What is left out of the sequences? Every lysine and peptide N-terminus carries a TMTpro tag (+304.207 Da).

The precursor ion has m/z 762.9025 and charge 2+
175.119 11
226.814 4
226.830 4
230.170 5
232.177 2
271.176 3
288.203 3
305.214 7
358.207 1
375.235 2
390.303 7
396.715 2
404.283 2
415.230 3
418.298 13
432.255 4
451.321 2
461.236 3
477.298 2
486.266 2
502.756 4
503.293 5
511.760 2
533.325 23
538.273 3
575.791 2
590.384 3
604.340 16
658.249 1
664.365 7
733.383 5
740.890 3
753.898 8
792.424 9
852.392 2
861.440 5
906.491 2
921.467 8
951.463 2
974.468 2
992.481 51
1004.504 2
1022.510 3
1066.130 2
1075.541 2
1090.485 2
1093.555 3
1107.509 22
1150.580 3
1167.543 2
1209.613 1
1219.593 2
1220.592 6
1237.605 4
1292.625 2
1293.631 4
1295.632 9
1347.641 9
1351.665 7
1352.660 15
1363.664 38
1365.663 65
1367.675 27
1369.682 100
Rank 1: IDMQETAGSLR (prob. 0.99)
Molecular formula: C57[13C]7H110N16[15N]2O22S
Calculated mass: 1523.7938 Da
Share of listed intensity explained: 42%
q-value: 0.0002
Measured neutral mass: 1523.790 Da
Order taken from the database: none
Marked peaks:
- 175.119: y1
- 271.176: y2-NH3
- 288.203: y2
- 305.214: intact tag
- 358.207: y3-NH3
- 375.235: y3
- 390.303: a1
- 415.230: y4-NH3
- 418.298: b1
- 432.255: y4
- 486.266: y5-NH3
- 503.293: y5
- 533.325: b2
- 604.340: y6
- 664.365: b3
- 733.383: y7
- 753.898: prec-H2O++
- 792.424: b4
- 861.440: y8
- 921.467: b5
- 974.468: y9-H2O
- 992.481: y9
- 1004.504: b6-H2O
- 1022.510: b6
- 1075.541: b7-H2O
- 1090.485: y10-NH3
- 1093.555: b7
- 1107.509: y10
- 1150.580: b8
- 1209.613: a9
- 1219.593: b9-H2O
- 1237.605: b9
Probable co-eluting peptide: TALSNDTITDVQSNAYNR/3 at m/z 763.05, with b2 477.298, b3 590.384, y7 852.392, y8 951.463, y10 1167.543

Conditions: Proteolysis: trypsin. Instrument used: Orbitrap Fusion Lumos.